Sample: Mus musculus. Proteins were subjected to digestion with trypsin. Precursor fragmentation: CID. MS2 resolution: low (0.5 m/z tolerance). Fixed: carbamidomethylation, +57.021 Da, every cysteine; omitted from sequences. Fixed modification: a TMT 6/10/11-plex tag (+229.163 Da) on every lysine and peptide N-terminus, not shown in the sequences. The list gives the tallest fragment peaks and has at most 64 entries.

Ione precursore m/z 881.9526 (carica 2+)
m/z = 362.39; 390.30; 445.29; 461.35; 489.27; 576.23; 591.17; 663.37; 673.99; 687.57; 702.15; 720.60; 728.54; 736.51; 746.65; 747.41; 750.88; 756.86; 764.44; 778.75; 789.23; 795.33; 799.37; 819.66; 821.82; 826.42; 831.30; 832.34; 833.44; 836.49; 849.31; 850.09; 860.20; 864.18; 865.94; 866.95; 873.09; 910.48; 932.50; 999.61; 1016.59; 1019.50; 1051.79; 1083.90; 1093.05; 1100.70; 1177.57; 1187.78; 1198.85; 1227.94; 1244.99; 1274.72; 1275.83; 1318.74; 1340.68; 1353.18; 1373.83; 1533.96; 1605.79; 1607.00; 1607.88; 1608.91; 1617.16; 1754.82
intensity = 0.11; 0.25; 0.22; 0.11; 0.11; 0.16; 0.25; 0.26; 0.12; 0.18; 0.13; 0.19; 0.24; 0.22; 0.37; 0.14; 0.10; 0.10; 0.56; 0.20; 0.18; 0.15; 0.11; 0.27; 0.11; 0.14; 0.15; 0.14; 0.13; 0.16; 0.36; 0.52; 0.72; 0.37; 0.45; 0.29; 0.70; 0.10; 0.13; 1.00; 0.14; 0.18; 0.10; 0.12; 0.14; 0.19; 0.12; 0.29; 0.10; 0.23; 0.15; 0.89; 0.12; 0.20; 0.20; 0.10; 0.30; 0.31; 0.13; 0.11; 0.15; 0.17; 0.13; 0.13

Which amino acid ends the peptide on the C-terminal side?
R, that is, arginine.

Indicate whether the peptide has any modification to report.
No reportable modification.

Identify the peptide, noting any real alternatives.
CVSSTPAGSIEAQAR
Chance of being right: 99%

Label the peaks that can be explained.
999.61,y10
1274.72,y13
873.09,precursor-H2O(2+)
764.44,b5
1373.83,y14
1187.78,y12
663.37,b4
390.30,b1
736.51,a5
445.29,y4
1318.74,b11
1100.70,y11
687.57,y6 or y14(2+)
932.50,b7
1275.83,y13+i
461.35,a2
362.39,a1
489.27,b2

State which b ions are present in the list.
b1, b2, b4, b5, b7 and b11.